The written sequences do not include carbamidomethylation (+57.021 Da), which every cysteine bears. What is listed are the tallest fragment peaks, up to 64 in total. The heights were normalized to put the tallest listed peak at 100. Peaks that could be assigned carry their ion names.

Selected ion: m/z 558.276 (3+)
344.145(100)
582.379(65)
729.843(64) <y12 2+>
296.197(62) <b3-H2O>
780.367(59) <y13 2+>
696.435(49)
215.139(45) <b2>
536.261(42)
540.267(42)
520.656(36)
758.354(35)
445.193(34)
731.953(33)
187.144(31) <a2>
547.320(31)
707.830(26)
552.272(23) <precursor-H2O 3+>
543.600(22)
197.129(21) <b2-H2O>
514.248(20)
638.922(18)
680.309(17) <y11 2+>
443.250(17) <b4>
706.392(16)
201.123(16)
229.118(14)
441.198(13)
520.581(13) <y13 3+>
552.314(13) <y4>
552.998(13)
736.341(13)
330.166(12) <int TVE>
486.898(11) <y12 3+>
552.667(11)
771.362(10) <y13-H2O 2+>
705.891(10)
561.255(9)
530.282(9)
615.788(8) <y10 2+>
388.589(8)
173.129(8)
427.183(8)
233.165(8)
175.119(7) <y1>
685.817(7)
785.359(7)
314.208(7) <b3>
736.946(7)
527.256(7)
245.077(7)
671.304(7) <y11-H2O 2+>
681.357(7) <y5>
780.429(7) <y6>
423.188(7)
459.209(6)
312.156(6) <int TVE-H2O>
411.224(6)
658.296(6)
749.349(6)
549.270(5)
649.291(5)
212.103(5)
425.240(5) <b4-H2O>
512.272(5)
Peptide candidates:
- LTVEDPVTVEYITR and a calcium ion in place of two protons (+37.947 Da), position not fixed by the fragments 0.90
Measured neutral mass: 1671.806 Da

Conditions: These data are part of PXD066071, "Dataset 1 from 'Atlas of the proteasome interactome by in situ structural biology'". Origin (species): Homo sapiens. Experimental condition: treatment: in situ SDA crosslinking with UV; fraction: SEC fraction 7. The peptides result from digestion with trypsin. Mass spectrometer used: Orbitrap Eclipse.